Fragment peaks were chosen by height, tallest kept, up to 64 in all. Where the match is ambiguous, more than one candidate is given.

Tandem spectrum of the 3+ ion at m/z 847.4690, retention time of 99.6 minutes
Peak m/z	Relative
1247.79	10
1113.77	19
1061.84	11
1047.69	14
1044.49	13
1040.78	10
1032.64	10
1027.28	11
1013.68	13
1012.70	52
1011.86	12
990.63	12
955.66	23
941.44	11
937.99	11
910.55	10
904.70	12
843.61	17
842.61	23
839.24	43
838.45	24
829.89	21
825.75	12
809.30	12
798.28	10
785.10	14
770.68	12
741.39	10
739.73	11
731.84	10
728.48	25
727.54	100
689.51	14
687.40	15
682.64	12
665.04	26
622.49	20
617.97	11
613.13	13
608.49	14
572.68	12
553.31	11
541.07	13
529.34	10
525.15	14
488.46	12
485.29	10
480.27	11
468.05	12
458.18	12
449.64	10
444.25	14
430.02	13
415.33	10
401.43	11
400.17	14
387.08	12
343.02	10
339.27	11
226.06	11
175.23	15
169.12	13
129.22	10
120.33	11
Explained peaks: 175.23: y1; 488.46: y4; 727.54: y7; 842.61: y8; 955.66: y9; 1012.70: y10; 1113.77: y11; 129.22: b3++; 689.51: b7; 990.63: b10; 1047.69: b11; 622.49: b13++; 1027.28: b22++; 1013.68: y10 M+1
Rank 1: AKGLDGFGPFGPVIATGLDPAALTVR
Chance of being right: 0.99
Close rivals: n/a
Error: +2.1 ppm
Share of listed intensity explained: 33%
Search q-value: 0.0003
Order not fixed by the main ion series: A1-G3, L4-F7, G8-F10, P12-V13, I14-A15, P20-A22, L23-V25

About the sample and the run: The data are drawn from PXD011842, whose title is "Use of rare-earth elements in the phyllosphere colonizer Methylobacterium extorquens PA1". The sample analysed here came from Methylorubrum extorquens PA1. Sample details: strain: PA1; material: bacterial cells. Proteins were digested with trypsin. Run on Orbitrap Fusion, fragmented with HCD. Fragment tolerance: 0.5 m/z.